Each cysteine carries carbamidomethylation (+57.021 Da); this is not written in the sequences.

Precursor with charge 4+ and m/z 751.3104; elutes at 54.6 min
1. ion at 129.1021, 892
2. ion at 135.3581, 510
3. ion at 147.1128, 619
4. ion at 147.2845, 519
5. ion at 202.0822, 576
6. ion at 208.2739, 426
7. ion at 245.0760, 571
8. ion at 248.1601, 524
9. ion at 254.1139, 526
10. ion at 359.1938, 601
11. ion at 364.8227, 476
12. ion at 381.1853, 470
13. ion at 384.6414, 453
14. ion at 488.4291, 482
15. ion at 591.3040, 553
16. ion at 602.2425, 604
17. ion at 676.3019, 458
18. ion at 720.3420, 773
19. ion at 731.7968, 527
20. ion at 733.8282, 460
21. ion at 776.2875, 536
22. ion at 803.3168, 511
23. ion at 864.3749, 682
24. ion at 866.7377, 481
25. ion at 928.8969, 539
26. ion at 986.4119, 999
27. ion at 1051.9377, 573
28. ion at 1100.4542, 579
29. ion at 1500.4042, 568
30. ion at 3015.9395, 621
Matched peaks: 147.1128 [y1], 248.1601 [y2], 591.3040 [y5], 720.3420 [y6], 676.3019 [y11++], 864.3749 [y14++], 928.8969 [y15++], 986.4119 [y16++], 1051.9377 [y17++], 1100.4542 [y18++], 202.0822 [b2], 803.3168 [b7], 129.1021 [y1-H2O], 359.1938 [y3-H2O], 245.0760 [DE internal]
Candidates:
* SNDDKNEPMDEDFNEENKMEVDETK - 90%
Formula: C120H184N32O54S2 | Explained intensity: 55% | Bonds covered: 11 of 24 | Source protein: Biorientation of chromosomes in cell division protein 1-like 1 isoform X1 (LOC113494958, A0A7E5VM79) | Position in protein: 157-181 | Species: Trichoplusia ni | Precursor neutral mass: 3001.212 Da

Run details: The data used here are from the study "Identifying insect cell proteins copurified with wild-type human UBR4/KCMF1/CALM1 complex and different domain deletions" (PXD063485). The sample was taken from Trichoplusia ni. The sample: strain: High Five cells; material: purified recombinant human UBR4/KCMF1/CALM1 complex with copurified insect proteins; extract: HisTrap affinity and size-exclusion purification. Enzymatic digestion was performed using trypsin. Instrument = Orbitrap Exploris 480; fragmentation = HCD.